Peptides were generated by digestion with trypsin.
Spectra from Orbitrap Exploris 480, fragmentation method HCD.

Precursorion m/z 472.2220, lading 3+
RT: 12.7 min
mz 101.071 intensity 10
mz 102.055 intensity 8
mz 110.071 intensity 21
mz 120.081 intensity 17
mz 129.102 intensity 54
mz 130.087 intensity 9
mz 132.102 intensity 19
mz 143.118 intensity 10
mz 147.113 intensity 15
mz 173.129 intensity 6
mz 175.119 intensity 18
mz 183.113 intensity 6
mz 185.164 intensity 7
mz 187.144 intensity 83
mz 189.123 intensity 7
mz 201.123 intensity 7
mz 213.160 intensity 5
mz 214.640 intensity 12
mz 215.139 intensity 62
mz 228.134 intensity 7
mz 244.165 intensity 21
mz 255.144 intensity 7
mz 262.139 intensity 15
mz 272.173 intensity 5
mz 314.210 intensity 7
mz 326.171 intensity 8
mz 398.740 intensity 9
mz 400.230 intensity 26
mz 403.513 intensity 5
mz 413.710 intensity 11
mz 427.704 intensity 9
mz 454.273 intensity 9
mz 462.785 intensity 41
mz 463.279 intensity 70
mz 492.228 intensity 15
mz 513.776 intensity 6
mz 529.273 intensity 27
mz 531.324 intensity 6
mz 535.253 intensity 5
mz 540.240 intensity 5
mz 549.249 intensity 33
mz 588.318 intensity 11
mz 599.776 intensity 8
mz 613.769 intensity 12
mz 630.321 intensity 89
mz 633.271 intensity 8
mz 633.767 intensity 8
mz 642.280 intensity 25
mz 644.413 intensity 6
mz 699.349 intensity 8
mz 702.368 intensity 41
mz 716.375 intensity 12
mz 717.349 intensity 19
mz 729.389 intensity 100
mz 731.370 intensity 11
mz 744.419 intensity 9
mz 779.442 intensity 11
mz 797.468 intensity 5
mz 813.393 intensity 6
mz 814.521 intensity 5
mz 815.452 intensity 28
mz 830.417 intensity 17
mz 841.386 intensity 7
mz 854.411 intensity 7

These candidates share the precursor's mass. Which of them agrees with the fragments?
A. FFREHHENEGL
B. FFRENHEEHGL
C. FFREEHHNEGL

Chosen: A (FFREHHENEGL).

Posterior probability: 0.99
Assignments: {"Imm-E": 102.055, "Imm-H": 110.071, "Imm-F": 120.081, "y1": 132.102, "y2": 189.123, "b6²⁺": 427.704, "b7²⁺": 492.228, "b8-H2O²⁺": 540.240, "b8²⁺": 549.249, "b9²⁺": 613.769, "b10-H2O²⁺": 633.271, "b10-NH3²⁺": 633.767, "b10²⁺": 642.280, "b5": 717.349, "b6": 854.411}